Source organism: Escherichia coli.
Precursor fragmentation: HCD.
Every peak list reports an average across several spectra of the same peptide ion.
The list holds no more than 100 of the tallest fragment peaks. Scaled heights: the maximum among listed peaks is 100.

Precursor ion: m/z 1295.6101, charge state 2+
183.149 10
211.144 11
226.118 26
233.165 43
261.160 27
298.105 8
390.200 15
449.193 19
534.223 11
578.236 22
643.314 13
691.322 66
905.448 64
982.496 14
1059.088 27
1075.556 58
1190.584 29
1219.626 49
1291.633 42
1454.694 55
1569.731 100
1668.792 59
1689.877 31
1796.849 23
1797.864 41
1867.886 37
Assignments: y4 = 449.193, y5 +E = 578.236, y6 +L = 691.322, y8 +TI = 905.448, y10 +AV = 1075.556, y11 +D = 1190.584, y12 +T = 1291.633, y13 +Y = 1454.694, y14 +D = 1569.731, y15 +V = 1668.792, y16 +Q = 1796.849, y17 +A = 1867.886, b2 +FI = 261.160, b3 +E = 390.200, a2 = 233.165, y16 isotope = 1797.864
Top candidate: FIEADFAQVDYTDAVTILENCGR
Reliability: 0.99
Chemical formula: C114H172N28O39S
Calculated monoisotopic mass: 2589.2057 Da
Explained intensity: 78%
Bond coverage: 14 of 22
Source protein: Asparagine--tRNA ligase (asnS, P0A8M0)
Location: 303-325
Protein's organism: Escherichia coli
Residues the ladder does not order: F1-I2, A4-F6, A14-V15, T16-I17, N20-R23